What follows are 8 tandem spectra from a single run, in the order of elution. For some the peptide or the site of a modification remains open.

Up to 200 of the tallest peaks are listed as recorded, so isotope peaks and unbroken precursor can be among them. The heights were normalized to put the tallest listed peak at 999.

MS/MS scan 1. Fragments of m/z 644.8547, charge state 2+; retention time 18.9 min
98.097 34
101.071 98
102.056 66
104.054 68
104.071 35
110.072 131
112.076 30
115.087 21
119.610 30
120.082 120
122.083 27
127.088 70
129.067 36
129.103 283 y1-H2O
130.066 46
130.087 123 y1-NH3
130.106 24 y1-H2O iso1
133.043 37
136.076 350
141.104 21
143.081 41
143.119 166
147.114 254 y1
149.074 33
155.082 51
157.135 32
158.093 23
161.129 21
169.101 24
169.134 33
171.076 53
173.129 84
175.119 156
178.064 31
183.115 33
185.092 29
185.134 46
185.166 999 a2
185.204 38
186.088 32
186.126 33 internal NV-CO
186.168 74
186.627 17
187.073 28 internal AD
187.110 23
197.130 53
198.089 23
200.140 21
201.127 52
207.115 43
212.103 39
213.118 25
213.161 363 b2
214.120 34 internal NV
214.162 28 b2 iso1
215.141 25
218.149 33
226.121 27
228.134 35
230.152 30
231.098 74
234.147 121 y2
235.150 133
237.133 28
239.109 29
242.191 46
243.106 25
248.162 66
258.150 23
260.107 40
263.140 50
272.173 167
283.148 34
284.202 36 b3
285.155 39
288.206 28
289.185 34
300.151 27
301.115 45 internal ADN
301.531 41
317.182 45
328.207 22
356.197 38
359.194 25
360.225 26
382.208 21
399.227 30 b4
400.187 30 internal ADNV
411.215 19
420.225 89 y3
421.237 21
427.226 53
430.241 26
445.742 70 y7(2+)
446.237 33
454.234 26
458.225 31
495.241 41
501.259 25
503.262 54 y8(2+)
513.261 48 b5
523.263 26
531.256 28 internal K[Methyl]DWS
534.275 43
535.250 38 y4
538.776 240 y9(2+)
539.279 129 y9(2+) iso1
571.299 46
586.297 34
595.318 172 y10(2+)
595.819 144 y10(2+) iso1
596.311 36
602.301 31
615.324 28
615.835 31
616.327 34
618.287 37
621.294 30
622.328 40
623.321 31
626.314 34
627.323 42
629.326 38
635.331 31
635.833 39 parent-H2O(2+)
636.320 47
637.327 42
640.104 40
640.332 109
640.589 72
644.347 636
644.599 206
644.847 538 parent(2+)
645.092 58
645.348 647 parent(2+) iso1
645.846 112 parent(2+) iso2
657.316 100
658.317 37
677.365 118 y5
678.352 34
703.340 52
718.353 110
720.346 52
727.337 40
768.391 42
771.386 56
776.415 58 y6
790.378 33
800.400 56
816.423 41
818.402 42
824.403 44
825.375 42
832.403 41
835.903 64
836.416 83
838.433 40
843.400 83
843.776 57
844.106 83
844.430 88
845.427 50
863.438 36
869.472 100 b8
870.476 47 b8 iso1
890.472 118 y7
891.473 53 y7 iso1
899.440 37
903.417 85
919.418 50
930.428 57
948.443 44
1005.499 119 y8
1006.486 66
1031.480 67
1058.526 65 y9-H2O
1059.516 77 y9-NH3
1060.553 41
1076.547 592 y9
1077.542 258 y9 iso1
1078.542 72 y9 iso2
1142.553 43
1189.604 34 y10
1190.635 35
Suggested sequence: VIADNVK[Methyl]DWSK [very likely]; else VIADNVKD[Methyl]WSK [long shot]
The site of the modification is ambiguous.
Precursor mass error: +9.7 ppm
Matched intensity: 46%
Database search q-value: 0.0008
Species: Homo sapiens

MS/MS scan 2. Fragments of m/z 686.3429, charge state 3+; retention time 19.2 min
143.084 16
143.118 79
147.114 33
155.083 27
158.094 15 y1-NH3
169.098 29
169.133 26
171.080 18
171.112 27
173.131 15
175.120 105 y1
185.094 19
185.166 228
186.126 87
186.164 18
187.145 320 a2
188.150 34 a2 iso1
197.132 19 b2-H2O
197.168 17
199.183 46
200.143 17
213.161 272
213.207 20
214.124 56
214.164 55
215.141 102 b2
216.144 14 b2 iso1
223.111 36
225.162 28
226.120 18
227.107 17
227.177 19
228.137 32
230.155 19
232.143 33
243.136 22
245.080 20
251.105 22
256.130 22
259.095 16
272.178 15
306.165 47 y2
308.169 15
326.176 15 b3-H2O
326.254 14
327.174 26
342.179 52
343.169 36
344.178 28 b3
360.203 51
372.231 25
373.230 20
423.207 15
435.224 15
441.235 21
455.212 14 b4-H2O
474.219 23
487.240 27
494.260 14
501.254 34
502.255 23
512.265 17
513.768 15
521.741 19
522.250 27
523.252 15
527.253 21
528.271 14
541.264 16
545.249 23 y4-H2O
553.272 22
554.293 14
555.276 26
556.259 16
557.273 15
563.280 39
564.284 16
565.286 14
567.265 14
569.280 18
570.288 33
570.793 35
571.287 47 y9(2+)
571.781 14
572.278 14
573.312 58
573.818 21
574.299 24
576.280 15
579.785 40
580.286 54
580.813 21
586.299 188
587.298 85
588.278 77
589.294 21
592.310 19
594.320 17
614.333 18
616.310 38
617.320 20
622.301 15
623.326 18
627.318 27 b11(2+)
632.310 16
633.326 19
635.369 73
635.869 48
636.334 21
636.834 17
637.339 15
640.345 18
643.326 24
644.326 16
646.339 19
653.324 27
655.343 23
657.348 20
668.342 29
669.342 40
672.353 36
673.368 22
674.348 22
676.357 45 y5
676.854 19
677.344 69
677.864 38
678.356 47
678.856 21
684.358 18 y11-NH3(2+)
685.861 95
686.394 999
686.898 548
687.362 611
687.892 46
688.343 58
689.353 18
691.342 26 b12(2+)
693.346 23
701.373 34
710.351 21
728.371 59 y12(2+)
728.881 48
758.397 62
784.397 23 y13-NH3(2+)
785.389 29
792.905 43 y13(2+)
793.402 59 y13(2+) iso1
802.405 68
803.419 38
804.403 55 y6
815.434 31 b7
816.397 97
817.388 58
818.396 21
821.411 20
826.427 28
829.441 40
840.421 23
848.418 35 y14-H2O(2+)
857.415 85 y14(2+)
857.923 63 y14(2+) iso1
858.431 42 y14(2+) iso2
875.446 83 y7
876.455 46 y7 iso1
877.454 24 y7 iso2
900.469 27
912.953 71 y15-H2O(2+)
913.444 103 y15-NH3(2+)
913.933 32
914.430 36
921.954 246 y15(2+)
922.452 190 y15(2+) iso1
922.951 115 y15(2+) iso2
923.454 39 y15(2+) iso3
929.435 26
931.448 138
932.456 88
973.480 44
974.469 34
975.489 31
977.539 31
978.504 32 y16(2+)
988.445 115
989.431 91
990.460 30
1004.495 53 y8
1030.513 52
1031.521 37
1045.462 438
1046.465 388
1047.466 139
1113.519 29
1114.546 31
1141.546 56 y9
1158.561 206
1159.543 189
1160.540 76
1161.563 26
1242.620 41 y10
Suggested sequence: TLEEEAK[Methyl]THEAQIQEMR [very likely]
Precursor mass error: +8.4 ppm
Matched intensity: 22%
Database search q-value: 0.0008
Species: Homo sapiens

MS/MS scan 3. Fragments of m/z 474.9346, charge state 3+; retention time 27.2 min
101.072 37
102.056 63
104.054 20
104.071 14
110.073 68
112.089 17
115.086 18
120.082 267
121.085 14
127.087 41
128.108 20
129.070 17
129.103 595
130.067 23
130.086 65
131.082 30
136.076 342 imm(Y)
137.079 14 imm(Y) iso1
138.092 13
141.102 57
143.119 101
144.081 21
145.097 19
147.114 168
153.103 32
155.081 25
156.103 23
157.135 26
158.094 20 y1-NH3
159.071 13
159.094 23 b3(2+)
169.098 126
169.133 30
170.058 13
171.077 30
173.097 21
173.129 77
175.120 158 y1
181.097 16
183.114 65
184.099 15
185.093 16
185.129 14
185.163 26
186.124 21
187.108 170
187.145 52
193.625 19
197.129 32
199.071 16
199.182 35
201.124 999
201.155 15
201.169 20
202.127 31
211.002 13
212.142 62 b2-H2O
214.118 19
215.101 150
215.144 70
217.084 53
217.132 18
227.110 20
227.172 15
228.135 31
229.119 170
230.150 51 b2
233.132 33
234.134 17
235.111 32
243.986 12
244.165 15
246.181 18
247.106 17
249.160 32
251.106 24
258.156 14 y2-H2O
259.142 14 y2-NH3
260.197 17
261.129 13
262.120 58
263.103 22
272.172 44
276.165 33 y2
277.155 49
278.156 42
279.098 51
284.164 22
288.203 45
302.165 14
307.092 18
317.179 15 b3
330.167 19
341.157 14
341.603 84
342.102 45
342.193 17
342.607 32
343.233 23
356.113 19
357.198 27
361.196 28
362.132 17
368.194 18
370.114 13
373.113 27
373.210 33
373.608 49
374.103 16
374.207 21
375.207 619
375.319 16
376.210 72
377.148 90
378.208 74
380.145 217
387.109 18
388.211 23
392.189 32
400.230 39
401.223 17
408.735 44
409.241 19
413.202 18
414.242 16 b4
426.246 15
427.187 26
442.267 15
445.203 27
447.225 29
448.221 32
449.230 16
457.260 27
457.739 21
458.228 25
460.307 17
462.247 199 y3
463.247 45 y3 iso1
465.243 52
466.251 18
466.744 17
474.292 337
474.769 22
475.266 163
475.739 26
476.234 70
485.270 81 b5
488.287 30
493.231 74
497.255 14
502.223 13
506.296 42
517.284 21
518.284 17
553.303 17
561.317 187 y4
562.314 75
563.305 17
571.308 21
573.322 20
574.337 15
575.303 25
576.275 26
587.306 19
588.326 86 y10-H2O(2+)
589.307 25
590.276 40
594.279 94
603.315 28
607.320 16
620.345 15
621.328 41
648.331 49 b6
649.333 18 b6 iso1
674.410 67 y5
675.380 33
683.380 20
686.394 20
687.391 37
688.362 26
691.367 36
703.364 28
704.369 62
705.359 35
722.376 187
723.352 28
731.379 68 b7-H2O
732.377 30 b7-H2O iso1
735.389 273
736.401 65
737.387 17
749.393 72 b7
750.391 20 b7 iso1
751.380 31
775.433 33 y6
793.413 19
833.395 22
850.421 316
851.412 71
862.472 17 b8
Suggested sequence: SK[Methyl]SPAYTLVWTR [very likely]
Precursor mass error: +10.7 ppm
Matched intensity: 15%
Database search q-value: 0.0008
Species: Homo sapiens

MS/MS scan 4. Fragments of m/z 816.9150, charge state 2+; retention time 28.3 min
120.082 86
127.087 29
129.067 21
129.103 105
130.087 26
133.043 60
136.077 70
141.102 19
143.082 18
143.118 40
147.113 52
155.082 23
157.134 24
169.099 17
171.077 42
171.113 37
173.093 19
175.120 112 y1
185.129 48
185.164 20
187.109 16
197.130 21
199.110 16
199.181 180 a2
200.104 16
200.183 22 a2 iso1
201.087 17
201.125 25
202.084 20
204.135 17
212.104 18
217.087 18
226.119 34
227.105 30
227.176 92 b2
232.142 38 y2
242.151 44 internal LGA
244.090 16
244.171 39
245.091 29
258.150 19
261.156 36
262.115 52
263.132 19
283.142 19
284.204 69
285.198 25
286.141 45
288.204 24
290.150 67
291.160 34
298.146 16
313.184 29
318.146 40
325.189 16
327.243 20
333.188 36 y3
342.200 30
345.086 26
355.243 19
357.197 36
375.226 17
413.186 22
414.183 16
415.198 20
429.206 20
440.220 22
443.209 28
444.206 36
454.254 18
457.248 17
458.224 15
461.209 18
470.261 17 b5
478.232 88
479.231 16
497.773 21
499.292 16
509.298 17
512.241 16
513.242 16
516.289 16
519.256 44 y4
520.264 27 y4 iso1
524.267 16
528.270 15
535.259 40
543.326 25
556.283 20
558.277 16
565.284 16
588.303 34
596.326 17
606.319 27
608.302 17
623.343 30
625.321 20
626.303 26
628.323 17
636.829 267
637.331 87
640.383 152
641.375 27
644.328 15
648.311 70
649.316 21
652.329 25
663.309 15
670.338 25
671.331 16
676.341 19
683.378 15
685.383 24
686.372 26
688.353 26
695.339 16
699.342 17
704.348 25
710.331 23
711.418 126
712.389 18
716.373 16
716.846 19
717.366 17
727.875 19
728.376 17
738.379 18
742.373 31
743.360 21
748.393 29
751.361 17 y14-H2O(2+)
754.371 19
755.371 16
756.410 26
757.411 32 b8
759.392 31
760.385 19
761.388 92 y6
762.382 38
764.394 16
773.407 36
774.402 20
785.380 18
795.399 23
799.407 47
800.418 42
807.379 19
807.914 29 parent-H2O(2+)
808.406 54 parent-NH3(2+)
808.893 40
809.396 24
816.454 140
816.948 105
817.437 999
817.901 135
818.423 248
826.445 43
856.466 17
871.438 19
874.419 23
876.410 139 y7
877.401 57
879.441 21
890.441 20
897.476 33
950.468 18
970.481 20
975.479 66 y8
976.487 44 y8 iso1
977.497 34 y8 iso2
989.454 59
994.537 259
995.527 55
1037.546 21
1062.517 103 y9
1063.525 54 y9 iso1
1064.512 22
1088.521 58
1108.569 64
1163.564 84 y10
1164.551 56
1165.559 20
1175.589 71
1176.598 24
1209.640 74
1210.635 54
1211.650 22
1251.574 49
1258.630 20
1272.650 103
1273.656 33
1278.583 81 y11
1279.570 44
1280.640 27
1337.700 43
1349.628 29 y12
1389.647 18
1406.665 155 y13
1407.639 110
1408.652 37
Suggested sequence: ILGADTSVDLEE[Carbamidomethyl]TGR [very likely]
Precursor mass error: +9.3 ppm
Matched intensity: 18%
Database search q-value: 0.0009
Species: Homo sapiens

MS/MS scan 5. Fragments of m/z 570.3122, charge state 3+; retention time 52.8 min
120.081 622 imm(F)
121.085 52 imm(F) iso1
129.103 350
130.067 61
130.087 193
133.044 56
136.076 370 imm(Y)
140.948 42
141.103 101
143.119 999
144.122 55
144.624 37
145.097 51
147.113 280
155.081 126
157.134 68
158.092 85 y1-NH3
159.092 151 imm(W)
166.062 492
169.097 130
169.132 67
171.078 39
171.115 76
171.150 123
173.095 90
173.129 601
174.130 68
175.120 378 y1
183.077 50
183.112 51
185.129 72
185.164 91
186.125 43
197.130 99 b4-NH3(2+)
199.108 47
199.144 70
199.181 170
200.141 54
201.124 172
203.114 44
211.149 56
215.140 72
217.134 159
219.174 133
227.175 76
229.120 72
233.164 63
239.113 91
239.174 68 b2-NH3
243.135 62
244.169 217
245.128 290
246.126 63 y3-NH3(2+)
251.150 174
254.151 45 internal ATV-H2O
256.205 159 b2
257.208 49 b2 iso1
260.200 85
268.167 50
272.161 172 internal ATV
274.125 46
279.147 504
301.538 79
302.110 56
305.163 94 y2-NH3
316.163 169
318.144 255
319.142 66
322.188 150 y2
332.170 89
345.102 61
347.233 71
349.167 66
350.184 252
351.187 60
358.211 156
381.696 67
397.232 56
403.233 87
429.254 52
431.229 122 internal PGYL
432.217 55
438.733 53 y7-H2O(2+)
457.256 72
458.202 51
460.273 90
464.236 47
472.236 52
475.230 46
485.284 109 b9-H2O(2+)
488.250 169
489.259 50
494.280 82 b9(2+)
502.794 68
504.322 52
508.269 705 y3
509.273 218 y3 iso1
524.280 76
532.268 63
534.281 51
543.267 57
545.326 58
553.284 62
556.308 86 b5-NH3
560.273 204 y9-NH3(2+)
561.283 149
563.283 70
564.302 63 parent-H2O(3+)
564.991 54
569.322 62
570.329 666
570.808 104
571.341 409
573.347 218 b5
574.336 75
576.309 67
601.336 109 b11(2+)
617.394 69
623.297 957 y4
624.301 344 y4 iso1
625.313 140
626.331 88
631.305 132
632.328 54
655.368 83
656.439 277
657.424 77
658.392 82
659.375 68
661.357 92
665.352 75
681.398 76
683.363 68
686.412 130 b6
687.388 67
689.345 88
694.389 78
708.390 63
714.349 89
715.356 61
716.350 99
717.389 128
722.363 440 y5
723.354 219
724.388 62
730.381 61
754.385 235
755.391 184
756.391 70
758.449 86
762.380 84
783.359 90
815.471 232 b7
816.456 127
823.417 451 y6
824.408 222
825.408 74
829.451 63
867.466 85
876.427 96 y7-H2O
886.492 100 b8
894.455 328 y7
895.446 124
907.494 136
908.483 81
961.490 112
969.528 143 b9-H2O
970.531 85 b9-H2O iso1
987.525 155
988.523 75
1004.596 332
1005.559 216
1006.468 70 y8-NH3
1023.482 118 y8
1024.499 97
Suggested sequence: LK[Methyl]PGYLEATVDWFR [very likely]
Precursor mass error: +9.5 ppm
Matched intensity: 33%
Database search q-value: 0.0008
Species: Homo sapiens

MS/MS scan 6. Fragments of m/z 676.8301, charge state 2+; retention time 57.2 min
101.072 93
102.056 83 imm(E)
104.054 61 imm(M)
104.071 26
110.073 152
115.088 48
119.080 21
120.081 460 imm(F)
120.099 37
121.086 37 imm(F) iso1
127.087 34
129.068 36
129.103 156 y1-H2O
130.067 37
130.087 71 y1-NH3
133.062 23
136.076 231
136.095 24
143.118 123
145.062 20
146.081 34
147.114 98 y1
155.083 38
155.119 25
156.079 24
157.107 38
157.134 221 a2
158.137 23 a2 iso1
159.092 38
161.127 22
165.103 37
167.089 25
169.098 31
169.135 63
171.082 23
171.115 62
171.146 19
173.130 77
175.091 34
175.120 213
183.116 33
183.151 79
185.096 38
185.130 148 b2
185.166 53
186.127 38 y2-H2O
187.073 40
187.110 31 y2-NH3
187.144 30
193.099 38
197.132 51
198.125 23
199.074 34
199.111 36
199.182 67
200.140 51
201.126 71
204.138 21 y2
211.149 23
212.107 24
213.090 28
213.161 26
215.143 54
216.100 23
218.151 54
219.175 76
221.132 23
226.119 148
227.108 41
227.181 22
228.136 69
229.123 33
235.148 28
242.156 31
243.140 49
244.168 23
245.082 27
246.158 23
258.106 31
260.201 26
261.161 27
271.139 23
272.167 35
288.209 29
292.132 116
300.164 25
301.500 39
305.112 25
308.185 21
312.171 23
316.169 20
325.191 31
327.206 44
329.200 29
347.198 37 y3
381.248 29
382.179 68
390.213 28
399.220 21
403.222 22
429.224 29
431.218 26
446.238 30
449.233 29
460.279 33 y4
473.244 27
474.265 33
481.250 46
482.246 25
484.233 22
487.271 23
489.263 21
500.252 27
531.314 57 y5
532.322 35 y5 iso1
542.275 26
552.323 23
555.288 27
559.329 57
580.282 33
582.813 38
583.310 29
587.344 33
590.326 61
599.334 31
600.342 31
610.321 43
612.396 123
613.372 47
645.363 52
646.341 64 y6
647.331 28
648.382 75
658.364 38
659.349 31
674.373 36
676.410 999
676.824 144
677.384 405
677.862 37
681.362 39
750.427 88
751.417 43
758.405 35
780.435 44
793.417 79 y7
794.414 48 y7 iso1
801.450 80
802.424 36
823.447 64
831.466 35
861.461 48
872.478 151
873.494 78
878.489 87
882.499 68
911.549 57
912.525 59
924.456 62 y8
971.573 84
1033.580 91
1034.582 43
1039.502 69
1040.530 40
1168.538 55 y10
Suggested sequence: ALEDMFDALE[Methyl]GK [toss-up]

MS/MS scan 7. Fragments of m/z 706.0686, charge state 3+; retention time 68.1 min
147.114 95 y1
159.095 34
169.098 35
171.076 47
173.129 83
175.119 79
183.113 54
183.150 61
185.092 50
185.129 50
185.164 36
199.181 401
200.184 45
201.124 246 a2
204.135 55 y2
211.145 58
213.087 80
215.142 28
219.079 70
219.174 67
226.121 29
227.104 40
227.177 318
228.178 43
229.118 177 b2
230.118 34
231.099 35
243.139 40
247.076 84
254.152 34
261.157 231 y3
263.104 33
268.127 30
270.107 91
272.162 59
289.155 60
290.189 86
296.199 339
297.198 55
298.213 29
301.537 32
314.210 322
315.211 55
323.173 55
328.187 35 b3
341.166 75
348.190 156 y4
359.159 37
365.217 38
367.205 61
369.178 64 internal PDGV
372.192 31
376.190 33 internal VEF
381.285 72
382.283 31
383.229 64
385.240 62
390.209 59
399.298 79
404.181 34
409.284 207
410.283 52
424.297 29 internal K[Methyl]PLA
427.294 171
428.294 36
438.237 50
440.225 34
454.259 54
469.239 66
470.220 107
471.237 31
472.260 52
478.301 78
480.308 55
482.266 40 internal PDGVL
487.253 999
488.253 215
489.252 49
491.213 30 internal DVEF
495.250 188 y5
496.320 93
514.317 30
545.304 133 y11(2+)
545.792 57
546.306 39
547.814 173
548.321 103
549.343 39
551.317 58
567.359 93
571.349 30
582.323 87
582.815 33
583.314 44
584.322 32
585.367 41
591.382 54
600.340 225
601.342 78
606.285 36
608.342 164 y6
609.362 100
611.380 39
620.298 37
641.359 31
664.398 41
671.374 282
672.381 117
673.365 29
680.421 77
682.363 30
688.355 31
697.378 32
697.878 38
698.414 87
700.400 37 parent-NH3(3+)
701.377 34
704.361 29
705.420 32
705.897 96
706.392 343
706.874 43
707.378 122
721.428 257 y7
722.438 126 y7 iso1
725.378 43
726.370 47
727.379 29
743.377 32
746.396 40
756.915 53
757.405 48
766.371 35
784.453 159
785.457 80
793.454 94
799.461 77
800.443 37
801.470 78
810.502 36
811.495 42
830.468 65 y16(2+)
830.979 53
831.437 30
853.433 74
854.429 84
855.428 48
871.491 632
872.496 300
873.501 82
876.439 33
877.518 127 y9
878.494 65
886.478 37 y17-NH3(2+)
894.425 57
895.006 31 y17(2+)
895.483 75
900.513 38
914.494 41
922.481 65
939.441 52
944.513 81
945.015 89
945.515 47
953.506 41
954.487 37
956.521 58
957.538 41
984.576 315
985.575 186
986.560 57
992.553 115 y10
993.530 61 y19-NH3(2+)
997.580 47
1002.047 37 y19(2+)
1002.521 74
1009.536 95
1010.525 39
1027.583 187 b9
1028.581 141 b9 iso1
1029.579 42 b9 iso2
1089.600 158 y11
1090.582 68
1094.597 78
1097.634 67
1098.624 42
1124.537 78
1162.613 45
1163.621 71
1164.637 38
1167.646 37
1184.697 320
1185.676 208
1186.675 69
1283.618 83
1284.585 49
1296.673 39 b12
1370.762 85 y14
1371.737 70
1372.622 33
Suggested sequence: LDVEFK[Methyl]PLAPDGVLLFSGGK [likely]; else LDVE[Methyl]FKPLAPDGVLLFSGGK [long shot]
The site of the modification is ambiguous.
Species: Homo sapiens

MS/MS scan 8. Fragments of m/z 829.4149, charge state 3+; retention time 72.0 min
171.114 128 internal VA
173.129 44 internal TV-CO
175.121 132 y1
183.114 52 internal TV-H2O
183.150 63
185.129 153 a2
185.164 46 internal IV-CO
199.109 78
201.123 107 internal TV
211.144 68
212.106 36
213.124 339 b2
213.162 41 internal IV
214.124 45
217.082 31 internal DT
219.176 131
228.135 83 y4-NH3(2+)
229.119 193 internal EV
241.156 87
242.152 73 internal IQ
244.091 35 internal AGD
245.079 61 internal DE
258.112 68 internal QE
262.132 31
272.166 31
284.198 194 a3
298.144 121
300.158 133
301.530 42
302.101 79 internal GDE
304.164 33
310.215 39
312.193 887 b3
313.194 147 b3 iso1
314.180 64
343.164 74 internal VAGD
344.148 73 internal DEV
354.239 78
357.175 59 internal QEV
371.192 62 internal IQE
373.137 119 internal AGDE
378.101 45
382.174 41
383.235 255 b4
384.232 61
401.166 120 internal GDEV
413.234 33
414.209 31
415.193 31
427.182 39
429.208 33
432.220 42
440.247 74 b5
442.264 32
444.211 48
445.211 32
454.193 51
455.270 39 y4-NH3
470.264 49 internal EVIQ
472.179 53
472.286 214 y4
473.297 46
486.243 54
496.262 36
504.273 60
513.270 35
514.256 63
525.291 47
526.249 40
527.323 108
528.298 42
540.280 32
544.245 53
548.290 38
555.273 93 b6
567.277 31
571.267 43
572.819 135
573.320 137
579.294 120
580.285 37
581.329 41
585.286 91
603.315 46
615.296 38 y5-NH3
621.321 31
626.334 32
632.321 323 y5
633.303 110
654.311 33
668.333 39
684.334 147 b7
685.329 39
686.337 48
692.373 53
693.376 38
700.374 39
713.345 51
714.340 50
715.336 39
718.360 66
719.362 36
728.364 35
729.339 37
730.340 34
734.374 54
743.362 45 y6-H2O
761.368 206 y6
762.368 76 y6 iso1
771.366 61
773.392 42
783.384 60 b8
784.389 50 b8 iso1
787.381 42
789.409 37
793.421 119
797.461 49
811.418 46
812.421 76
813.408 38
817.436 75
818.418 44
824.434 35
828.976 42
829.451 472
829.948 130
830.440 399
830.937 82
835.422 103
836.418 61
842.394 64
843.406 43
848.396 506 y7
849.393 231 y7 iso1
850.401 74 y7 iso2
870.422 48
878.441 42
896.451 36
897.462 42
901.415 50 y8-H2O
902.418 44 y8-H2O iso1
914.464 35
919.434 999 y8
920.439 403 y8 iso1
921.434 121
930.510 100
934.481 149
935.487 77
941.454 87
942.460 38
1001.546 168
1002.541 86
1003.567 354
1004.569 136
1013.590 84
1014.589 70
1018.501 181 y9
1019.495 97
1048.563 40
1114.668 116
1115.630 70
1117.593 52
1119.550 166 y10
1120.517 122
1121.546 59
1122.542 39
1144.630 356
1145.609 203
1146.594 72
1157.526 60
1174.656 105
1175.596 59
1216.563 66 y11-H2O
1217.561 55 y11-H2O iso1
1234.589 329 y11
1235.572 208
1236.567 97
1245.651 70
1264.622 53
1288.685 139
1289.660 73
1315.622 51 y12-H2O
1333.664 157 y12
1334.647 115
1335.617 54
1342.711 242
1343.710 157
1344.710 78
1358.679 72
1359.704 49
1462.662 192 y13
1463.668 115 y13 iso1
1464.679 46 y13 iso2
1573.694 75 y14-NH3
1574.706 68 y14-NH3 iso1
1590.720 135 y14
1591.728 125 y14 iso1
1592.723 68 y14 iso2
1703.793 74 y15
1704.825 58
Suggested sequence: [Formyl]-AIVAGDEVIQEVDTVASEC[Carbamidomethyl]PSLR [very likely]
Precursor mass error: +8.9 ppm
Matched intensity: 47%
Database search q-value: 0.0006

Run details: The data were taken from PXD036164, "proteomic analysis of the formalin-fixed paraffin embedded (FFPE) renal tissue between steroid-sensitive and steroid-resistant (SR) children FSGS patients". Species of origin: Homo sapiens. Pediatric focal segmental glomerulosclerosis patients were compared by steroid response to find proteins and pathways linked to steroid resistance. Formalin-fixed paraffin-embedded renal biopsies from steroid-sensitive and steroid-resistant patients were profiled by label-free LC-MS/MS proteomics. Conditions of this sample: material: kidney biopsy, formalin-fixed paraffin-embedded; clinical group: focal segmental glomerulosclerosis (children). The proteins were cleaved with trypsin. Mass spectrometer Q Exactive HF, fragmentation HCD.